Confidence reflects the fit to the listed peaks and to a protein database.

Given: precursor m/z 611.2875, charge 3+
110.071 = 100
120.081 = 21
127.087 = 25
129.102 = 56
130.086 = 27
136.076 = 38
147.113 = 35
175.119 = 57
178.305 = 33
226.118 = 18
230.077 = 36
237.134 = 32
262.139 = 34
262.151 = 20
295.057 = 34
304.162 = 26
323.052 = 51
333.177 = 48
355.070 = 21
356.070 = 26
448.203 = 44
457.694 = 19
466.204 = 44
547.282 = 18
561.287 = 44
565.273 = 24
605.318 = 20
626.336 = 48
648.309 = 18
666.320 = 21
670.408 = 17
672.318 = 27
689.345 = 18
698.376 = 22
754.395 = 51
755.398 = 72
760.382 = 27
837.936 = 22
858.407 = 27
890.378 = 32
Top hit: NDVHVTM(ox)TGTAQLDADK (secure, 99%)
Monoisotopic mass: 1830.8418 Da | Measured neutral mass: 1830.841 Da
Assignments: 110.07 [imm(H)], 129.10 [y1-18], 130.09 [y1-17], 147.11 [y1], 230.08 [b2], 237.13 [VH internal], 262.14 [y2], 333.18 [y3], 448.20 [y4], 466.20 [b4], 561.29 [y5], 565.27 [b5], 648.31 [b6-18], 666.32 [b6], 672.32 [y6-17], 689.35 [y6], 760.38 [y7]

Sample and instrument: Organism(s): Scylla paramamosain. Proteins were subjected to digestion with trypsin. Acquired on Orbitrap Fusion Lumos with HCD.